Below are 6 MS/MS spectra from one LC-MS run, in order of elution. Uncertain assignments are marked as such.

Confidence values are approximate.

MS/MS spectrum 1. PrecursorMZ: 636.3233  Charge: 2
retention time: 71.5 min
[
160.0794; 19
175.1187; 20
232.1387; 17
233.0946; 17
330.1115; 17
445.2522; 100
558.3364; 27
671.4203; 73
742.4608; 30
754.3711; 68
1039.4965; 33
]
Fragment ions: y1 +R (175.1187), y2 +G (232.1387), y5 +GGV (445.2522), y6 +I (558.3364), y7 +L (671.4203), y8 +A (742.4608)
Candidate sequences: {"GNDDQALIGGVGR": "95%"}
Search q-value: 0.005

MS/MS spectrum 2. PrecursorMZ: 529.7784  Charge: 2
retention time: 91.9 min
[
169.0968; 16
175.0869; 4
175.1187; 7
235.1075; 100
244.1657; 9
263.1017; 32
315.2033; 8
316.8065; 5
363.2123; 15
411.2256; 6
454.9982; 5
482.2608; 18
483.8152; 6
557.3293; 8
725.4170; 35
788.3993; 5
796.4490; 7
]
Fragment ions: none
Candidate sequences: unknown

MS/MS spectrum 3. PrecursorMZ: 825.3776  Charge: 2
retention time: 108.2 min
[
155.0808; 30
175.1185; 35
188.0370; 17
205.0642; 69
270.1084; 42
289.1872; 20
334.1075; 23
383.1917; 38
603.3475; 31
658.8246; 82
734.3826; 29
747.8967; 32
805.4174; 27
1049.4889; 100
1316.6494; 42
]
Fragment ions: y3 +AAK (289.1872), y7 (603.3475), y8 +M (734.3826), y9 +A (805.4174), y11 +DE (1049.4889), y14 +PGI (1316.6494), y14^2+ (658.8246), b2 +GM[+15.9949] (205.0642), b3 +E (334.1075), b3-CH4SO (270.1084), internal-PG (155.0808), internal-PGID (383.1917)
Candidate sequences: {"GM[+15.9949]EPGIDEAMTAAAAAK": "90%"}
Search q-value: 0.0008

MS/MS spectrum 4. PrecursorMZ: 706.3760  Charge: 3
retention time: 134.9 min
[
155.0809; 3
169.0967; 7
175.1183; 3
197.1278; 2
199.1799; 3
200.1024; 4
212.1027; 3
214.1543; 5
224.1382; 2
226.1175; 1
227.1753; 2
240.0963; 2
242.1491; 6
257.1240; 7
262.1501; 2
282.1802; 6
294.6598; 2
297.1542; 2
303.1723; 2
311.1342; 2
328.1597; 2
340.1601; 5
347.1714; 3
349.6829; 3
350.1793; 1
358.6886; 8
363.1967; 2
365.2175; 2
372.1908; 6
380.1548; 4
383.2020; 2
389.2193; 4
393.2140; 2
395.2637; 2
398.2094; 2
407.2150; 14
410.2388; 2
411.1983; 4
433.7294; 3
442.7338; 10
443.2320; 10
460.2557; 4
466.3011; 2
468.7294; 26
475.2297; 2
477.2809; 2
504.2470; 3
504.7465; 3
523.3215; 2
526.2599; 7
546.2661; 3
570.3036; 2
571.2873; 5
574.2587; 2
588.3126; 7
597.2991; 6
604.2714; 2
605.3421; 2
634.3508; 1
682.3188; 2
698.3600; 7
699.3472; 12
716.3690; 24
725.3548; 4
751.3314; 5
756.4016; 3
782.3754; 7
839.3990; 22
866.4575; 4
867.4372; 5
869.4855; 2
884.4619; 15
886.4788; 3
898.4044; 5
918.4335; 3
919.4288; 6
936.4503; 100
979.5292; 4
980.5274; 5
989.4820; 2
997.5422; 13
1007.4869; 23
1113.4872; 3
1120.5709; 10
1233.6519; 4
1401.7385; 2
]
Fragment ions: none
Candidate sequences: unassigned

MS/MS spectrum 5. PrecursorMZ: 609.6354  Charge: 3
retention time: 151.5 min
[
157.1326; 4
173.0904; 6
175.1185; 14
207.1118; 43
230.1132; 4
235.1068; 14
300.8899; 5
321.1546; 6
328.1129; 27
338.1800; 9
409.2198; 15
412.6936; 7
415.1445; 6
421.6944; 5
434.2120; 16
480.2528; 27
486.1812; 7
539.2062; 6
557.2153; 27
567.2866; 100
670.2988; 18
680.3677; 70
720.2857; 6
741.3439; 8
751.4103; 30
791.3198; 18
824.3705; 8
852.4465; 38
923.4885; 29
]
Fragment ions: none
Candidate sequences: no peptide assigned

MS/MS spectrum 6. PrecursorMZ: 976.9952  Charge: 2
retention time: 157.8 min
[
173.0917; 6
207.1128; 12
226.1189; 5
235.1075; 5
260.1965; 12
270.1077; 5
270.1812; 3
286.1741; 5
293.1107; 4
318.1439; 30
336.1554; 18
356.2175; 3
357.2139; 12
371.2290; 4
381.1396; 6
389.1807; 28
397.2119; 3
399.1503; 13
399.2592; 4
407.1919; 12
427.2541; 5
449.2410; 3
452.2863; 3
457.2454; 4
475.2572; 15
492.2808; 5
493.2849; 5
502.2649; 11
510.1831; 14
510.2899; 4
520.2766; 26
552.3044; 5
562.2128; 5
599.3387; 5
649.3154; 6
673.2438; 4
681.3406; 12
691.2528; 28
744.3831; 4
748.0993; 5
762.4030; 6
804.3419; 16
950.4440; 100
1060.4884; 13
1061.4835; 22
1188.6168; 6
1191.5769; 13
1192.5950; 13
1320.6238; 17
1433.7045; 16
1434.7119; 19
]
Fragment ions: none
Candidate sequences: no reliable match

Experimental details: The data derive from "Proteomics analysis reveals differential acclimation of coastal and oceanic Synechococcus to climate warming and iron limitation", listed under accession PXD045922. Sample details: organism: Synechococcus sp; material: cells; medium: Aquil synthetic seawater. enzyme=trypsin. Which instrument? Q Exactive.